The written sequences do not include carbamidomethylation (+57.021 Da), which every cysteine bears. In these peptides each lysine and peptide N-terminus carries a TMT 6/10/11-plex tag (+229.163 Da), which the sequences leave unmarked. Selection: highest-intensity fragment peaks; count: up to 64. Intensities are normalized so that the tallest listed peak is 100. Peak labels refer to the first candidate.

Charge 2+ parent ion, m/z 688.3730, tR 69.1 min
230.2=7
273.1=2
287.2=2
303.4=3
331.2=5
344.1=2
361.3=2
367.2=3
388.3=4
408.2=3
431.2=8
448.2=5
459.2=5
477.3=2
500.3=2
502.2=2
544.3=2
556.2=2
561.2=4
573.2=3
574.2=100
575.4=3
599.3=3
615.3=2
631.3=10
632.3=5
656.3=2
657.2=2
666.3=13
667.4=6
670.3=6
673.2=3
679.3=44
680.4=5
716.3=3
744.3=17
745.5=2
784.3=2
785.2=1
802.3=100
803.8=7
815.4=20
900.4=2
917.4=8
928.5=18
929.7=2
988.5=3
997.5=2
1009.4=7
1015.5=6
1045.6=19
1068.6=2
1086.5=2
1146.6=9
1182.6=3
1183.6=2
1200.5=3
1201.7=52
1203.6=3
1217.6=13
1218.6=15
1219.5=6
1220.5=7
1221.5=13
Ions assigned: 273.1 -> y2-NH3, 331.2 -> b1, 344.1 -> y3-NH3, 388.3 -> b2, 448.2 -> y4, 544.3 -> y5-NH3, 556.2 -> b4-H2O, 561.2 -> y5, 574.2 -> b4, 575.4 -> b4 13C, 631.3 -> b5, 679.3 -> p-H2O^2, 716.3 -> a6, 744.3 -> b6, 802.3 -> y8, 815.4 -> b7, 917.4 -> y9, 928.5 -> b8, 929.7 -> b8 13C, 988.5 -> y10, 997.5 -> b9-H2O, 1015.5 -> b9, 1045.6 -> y11, 1201.7 -> b11
Candidate: TGADGIALSADR
P(correct): 99%
Alternative assignments: nothing close
Chemical formula: C54[13C]4H99N16[15N]O21; Calculated monoisotopic mass: 1374.7306 Da; Matched intensity: 70%; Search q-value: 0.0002; Precursor neutral mass: 1374.731 Da; Stretches of unproven order: A10-D11

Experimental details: Biological source: Paratrimastix pyriformis. Digestion of the proteins employed trypsin. Which instrument and fragmentation? Orbitrap Fusion and CID. Fragment m/z values are accurate only to about 0.5.